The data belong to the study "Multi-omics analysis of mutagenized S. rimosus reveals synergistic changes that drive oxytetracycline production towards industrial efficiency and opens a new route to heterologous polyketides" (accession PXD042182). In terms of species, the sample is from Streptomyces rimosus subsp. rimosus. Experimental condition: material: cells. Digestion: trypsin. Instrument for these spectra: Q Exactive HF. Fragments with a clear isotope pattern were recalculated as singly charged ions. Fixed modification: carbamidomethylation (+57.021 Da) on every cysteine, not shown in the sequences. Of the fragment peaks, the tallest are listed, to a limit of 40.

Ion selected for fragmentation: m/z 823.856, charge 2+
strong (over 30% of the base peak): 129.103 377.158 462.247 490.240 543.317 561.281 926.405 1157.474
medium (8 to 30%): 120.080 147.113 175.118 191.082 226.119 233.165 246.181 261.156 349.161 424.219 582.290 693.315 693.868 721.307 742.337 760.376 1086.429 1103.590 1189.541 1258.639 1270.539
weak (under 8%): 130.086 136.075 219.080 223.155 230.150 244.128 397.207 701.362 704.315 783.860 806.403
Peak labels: y1 (147.113), y2 (261.156), y3 (424.219), y5 (582.290), y8 (926.405), y9 (1086.429), y10 (1157.474), y11 (1270.539), y12^2 (704.315), b3 (377.158), b4 (490.240), b5 (561.281), b6 (721.307), y1-H2O (129.103), y1-NH3 (130.086), y2-NH3 (244.128), a3 (349.161), a4 (462.247), a6 (693.315), imm(Y) (136.075)
Candidate peptides:
  [-17.0265]-QQHIACPSCGTYNK (prob. 0.99)
Calculated mass: 1645.6977 Da | Protein: Large ribosomal subunit protein bL32 (rpmF, A0ABY3YXE6) | Observed mass: 1645.697 Da | Residues the ladder does not order: Q1-Q2, P7-C9, G10-T11